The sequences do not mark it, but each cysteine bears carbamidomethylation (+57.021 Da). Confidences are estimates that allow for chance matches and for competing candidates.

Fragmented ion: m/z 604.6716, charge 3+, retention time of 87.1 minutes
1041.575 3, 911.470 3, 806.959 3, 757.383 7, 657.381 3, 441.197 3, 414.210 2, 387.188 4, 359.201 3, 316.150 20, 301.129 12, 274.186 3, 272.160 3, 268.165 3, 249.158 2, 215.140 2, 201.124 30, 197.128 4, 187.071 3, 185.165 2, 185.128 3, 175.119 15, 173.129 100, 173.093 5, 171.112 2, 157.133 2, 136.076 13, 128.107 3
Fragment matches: 175.119 [y1 +R]; 359.201 [y3 +PS]; 657.381 [y6 +AAR]; 1041.575 [y10]; 201.124 [b2 +SL]; 316.150 [b3 +D]; 387.188 [b4 +A]; 911.470 [y9-NH3]; 173.129 [a2]; 157.133 [internal AL-CO]; 171.112 [internal AV]; 173.093 [internal TA]; 185.128 [internal AL]; 187.071 [internal DA]; 197.128 [internal LT-H2O]; 215.140 [internal LT]; 272.160 [internal TAV]
Proposed peptides:
1) SLDALTAVIAEAAARPSR [0.90]
Modifications: none
Formula: C77H134N24O26
Calculated mass: 1810.9901 Da
Matched intensity: 80%
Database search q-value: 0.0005
Measured neutral mass: 1810.993 Da

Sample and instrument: This one is from Microbacterium sp. Sample conditions: strain: HG3. Cleavage enzyme: trypsin. Recorded on Q Exactive HF.